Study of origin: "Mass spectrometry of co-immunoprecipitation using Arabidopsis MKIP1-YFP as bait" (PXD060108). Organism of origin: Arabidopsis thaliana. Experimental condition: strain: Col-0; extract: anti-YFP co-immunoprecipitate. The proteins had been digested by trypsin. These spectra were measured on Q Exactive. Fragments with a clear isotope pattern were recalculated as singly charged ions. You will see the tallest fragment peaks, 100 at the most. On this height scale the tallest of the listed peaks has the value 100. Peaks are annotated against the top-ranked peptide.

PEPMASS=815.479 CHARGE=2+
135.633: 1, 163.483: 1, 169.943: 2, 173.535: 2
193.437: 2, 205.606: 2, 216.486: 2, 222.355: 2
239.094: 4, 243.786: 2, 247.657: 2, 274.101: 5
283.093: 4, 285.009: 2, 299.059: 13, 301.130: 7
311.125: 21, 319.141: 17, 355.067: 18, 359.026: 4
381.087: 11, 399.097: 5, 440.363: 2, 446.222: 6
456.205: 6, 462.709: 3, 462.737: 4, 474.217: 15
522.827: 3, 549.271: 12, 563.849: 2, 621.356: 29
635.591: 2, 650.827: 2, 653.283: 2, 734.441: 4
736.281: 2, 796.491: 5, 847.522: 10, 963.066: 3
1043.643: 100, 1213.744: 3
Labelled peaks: y5 at 621.356 | y6 at 734.441 | y7 at 847.522 | y9 at 1043.643 | y11 at 1213.744 | b5 at 474.217 | b5-18 at 456.205 | a5 at 446.222 | int SEG at 274.101
Peptide candidates:
  ISSEGLPVILPYITK | probable
Mods: none
Molecular formula: C77H128N16O22
Monoisotopic mass: 1628.9389 Da
Share of listed intensity explained: 52%
Bond coverage: 6 of 14
Order not fixed by the main ion series: I1-E4, P7-V8, P11-K15